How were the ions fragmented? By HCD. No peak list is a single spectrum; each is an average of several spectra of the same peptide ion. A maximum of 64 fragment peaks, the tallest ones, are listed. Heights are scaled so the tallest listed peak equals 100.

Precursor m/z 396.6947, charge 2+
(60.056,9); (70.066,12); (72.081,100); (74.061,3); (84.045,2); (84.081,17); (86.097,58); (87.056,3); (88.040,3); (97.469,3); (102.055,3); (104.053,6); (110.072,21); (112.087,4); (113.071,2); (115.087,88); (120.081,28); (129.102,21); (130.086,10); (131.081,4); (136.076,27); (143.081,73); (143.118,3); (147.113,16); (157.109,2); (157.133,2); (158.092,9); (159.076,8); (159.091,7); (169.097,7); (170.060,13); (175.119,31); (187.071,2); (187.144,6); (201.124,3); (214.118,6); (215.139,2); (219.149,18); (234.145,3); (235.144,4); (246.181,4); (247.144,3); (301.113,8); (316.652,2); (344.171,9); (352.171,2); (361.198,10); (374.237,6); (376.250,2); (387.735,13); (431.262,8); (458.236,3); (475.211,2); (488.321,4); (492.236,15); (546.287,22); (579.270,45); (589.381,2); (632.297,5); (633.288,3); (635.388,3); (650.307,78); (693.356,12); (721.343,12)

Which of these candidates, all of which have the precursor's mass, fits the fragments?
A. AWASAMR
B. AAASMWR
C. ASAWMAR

The answer is B, AAASMWR.

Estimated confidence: very high, 99%
Labelled peaks: y1 at 175.12; y2 at 361.20; y3 at 492.24; y4 at 579.27; y5 at 650.31; y6 at 721.34; b2 at 143.08; b3 at 214.12; y1-H2O at 157.11; y1-NH3 at 158.09; y2-NH3 at 344.17; y3-NH3 at 475.21; y5-H2O at 632.30; y5-H2O++ at 316.65; y6-H2O++ at 352.17; a2 at 115.09; internal AS-CO at 131.08; internal AS at 159.08; imm. M at 104.05; imm. R-NH3 at 112.09; imm. W at 159.09